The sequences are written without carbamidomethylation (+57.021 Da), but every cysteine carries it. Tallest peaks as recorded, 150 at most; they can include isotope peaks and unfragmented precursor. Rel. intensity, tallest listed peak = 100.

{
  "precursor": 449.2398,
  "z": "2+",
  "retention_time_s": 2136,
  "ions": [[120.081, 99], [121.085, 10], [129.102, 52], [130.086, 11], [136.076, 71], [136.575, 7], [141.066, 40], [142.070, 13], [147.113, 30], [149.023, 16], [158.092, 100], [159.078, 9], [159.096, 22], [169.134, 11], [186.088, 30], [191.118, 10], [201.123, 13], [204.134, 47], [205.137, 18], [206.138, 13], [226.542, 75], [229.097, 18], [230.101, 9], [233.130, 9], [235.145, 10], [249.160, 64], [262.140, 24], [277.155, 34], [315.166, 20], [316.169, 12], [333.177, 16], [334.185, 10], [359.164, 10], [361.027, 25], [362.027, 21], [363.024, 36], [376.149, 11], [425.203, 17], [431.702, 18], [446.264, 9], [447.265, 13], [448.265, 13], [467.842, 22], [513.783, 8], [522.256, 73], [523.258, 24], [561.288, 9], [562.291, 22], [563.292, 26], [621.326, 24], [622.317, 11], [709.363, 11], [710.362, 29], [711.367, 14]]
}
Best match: IYVPYDK
Probability correct: 99%
Modified residues: none; Theoretical neutral mass: 896.4644 Da; Mass error: +0.8 ppm; Matched intensity: 32%; Bonds covered: 5 of 6; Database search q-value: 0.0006; Measured neutral mass: 896.465 Da; Order taken from the database: I1-Y2
Annotation:
* 129.102 = y1-H2O
* 130.086 = y1-NH3
* 136.076 = immonium Y
* 147.113 = y1
* 249.160 = a2
* 262.140 = y2
* 277.155 = b2
* 376.149 = int PYD
* 425.203 = y3
* 522.256 = y4
* 523.258 = int YVPY
* 621.326 = y5

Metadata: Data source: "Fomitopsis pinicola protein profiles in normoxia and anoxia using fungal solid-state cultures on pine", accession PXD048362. The sample originates from Fomitopsis pinicola. The protein sample was treated with trypsin for digestion. For these measurements the instrument was Orbitrap Exploris 480.